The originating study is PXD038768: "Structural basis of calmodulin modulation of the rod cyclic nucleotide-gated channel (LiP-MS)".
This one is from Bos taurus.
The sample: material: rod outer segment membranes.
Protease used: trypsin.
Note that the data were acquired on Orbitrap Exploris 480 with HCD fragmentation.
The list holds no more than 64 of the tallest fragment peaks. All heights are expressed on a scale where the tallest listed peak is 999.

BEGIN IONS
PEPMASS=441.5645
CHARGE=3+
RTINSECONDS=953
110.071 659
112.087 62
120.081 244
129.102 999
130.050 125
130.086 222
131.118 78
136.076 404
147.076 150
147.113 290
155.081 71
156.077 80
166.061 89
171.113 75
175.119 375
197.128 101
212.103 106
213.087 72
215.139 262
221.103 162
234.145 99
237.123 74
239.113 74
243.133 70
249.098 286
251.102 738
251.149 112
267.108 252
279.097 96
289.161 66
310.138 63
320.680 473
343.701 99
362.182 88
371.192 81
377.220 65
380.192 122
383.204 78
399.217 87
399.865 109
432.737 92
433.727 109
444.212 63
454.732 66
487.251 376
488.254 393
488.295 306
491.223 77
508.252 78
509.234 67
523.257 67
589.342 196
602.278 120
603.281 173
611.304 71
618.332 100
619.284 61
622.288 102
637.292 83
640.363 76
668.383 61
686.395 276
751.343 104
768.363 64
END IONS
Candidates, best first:
1) EHLEQPTGQKR | 99%
Modifications: none | Monoisotopic mass: 1321.6739 Da | Share of listed intensity explained: 31% | Source protein: Hypoxia up-regulated protein 1 (HYOU1, A0A3Q1MJM1) | Residues: 1032-1042 | Organism: Bos taurus | Precursor neutral mass: 1321.672 Da | Order not fixed by the main ion series: E1-H2, G8-K10
Peaks accounted for:
- H immonium, 110.07
- y1, 175.12
- y4, 488.30
- b2-H2O, 249.10
- y6, 686.40
- b2, 267.11
- y5, 589.34
- b3, 380.19
- y6^2, 343.70
- b3-H2O, 362.18
- y7-NH3^2, 399.22
- b5, 637.29
- internal LEQ, 371.19
- internal HLEQ, 508.25
- b4-H2O, 491.22
- a2, 239.11
- b4, 509.23
- R-NH3 immonium, 112.09
- y6-H2O, 668.38
- b5-H2O, 619.28